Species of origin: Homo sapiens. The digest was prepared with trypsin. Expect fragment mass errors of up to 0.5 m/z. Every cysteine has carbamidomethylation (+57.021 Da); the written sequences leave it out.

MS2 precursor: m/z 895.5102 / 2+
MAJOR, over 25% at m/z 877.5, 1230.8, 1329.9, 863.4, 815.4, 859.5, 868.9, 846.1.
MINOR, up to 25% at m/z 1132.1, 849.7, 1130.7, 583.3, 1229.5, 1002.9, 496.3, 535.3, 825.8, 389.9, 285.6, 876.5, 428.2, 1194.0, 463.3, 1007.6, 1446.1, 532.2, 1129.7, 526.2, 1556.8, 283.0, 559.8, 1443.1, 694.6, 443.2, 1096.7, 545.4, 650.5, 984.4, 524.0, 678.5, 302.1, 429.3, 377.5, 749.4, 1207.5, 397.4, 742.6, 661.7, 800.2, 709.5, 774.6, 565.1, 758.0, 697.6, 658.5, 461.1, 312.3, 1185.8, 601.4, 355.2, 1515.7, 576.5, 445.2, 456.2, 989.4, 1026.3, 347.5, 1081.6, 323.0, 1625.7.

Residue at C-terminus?
It is lysine (K).

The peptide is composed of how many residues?
Peptide length = 16 residues.

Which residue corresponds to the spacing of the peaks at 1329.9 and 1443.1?
gap=113.2; residue=leucine or isoleucine (L/I); residue mass=113.1

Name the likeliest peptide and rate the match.
(ac)-GM(ox)TLVTPLQLLLFASK
Match probability: 0.85
Runners-up: none found

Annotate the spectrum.
443.2: b4-18, 461.1: b4, 532.2: a5, 678.5: y6, 774.6: y7-17, 846.1: y15(2+), 1129.7: y10, 1207.5: b11-18, 1230.8: y11, 1329.9: y12, 1443.1: y13, 1556.8: b14, 1625.7: b15-18

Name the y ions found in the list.
y6, y10, y11, y12, y13 and y15.

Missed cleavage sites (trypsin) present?
The peptide contains none.

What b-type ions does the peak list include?
b4 and b14.

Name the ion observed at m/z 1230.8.
m/z 1230.8, ion y11, the last 11 residues (TPLQLLLFASK), charge 1+.